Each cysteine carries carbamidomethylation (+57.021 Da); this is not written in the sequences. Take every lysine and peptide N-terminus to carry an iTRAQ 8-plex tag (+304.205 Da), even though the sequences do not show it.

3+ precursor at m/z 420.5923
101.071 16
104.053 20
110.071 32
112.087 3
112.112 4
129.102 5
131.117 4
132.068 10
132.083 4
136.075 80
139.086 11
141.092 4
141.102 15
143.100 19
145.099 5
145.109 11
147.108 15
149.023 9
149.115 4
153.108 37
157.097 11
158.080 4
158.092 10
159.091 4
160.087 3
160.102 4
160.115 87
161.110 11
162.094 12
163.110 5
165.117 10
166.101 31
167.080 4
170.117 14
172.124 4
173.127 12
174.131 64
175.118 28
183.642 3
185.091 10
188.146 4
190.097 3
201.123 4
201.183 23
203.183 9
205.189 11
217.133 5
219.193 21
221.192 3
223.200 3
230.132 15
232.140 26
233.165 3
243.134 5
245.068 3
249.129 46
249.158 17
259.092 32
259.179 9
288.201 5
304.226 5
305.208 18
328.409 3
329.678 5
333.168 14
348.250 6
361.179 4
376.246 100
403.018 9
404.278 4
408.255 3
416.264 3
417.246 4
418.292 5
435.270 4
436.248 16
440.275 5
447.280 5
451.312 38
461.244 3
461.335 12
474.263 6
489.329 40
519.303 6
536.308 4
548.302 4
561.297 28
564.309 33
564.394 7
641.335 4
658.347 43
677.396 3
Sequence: ALIPSLEGR - very high
Modifications: only the fixed ones; Formula: C49[13C]7H98N15[15N]O16; Monoisotopic mass: 1258.7552 Da; Intensity explained: 23%; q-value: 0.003
Fragment matches:
112.09 → imm(R-NH3)
158.09 → y1-NH3
175.12 → y1
232.14 → y2
329.68 → y6 2+
348.25 → a1
361.18 → y3
376.25 → b1
461.34 → a2
474.26 → y4
489.33 → b2
561.30 → y5
658.35 → y6

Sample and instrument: Proteins were digested with trypsin. Analysis was carried out on Q Exactive.